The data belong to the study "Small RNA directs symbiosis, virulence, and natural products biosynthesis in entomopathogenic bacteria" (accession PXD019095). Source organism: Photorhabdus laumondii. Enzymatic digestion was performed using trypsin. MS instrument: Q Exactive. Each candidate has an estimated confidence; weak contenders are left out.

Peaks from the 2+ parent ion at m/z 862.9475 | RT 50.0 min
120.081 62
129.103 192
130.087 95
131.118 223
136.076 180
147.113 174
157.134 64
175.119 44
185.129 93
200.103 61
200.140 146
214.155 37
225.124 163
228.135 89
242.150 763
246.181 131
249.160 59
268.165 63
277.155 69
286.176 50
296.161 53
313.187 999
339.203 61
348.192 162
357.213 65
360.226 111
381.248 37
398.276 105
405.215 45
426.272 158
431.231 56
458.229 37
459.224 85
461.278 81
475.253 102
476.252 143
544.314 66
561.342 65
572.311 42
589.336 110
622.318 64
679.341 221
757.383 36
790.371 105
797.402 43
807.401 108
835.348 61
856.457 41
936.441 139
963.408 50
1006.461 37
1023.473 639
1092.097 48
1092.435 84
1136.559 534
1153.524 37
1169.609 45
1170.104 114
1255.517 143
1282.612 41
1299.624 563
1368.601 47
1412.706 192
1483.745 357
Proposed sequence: LQALYLSEQGFDNVK
ID confidence: 0.99
Chemical formula: C78H121N19O25
Mass error: +1.4 ppm
Share of listed intensity explained: 80%
Cleavages seen: 13 of 14
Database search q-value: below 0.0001
From protein: tRNA sulfurtransferase (thiI, Q7N0J9)
Observed mass: 1723.880 Da
Fragment annotation:
  120.081 immonium F
  129.103 y1-18
  130.087 y1-17
  136.076 immonium Y
  147.113 y1
  157.134 internal-AL-28
  185.129 internal-AL
  200.103 internal-QA
  214.155 a2
  225.124 b2-17
  242.150 b2
  246.181 y2
  249.160 internal-LY-28
  277.155 internal-LY
  296.161 b3-17
  313.187 b3
  348.192 internal-ALY
  360.226 y3
  398.276 a4
  426.272 b4
  458.229 y4-17
  461.278 internal-ALYL
  475.253 y4
  476.252 internal-QALY
  561.342 a5
  572.311 b5-17
  589.336 b5
  622.318 y5
  679.341 y6
  790.371 y7-17
  797.402 y14-18^2
  807.401 y7
  936.441 y8
  1023.473 y9
  1136.559 y10
  1299.624 y11
  1412.706 y12
  1483.745 y13